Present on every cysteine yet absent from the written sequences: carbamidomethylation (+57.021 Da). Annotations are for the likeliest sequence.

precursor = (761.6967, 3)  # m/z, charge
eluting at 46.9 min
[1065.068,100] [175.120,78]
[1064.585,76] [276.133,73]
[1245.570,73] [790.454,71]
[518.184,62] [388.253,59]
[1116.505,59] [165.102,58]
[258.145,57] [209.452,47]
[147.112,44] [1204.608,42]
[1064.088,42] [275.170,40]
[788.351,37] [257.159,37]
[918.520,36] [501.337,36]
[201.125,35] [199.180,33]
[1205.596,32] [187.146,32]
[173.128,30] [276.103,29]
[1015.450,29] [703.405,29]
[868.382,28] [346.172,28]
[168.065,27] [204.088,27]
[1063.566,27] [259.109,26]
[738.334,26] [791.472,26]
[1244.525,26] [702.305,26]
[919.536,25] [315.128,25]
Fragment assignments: 147.112 = y1 +K; 275.170 = y2 +Q; 388.253 = y3 +I; 501.337 = y4 +L; 790.454 = y7 +SAM; 315.128 = b3 +QGE; 257.159 = y2-H2O; 258.145 = y2-NH3; 518.184 = b5-NH3; 702.305 = b7-NH3; 788.351 = b8-H2O
Candidate: QGEYGLASICN(+0.98)GGGGASAMLIQK
Probability correct: 0.85
Modifications: deamidation on N11 | Molecular formula: C95H155N27O34S2 | Precursor error: +0.5 ppm | Share of listed intensity explained: 29% | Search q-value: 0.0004 | Source protein: Acetyl-CoA acetyltransferase, mitochondrial (ACAT1, P24752) | Protein positions: 404-426 | Organism: Homo sapiens | Precursor neutral mass: 2282.068 Da

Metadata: The sample is from Homo sapiens. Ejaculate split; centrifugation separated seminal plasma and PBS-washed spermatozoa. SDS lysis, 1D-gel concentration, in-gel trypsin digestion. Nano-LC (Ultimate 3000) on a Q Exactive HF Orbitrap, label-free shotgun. Sample conditions: material: spermatozoa; clinical group: healthy normozoospermic fertile. Protease: trypsin. Instrument used: Q Exactive HF.